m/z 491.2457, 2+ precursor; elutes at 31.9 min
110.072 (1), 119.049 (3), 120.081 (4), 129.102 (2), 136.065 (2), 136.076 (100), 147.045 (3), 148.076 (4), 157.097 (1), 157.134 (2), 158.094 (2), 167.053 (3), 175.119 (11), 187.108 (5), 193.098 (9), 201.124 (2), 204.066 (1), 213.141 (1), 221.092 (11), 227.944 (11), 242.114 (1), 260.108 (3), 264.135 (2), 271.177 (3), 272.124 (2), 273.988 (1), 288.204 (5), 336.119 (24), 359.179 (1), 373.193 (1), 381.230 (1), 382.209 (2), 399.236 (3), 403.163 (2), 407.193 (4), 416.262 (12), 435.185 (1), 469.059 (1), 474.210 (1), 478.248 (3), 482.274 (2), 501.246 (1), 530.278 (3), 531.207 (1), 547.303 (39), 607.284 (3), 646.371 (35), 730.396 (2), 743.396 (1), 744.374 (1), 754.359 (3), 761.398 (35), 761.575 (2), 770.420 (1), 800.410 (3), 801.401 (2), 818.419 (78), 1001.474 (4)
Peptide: YGDVMQIR (0.99)
Error: +1.9 ppm | Matched intensity: 83% | Bond coverage: 7 of 7 | Observed mass: 980.477 Da
Peak assignments: Imm-Y = 136.076 | y1-NH3 = 158.094 | y1 = 175.119 | a2 = 193.098 | b2 = 221.092 | MQ internal = 260.108 | y2-NH3 = 271.177 | GDV internal = 272.124 | y2 = 288.204 | b3 = 336.119 | MQI internal = 373.193 | y3-NH3 = 399.236 | GDVM internal = 403.163 | a4 = 407.193 | y3 = 416.262 | b4 = 435.185 | y4-NH3 = 530.278 | y4 = 547.303 | y5 = 646.371 | y6-NH3 = 744.374 | y6 = 761.398 | y7-H2O = 800.410 | y7-NH3 = 801.401 | y7 = 818.419

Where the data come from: Species in the dataset: Mus musculus and Heterocephalus glaber. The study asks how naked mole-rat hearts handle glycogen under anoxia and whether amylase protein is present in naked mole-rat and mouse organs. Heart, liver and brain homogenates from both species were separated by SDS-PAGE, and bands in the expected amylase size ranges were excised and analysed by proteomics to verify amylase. Recorded for this sample: extract: in-gel tryptic digest. The protease used was trypsin. Spectra were recorded on Orbitrap Exploris 480 using HCD fragmentation.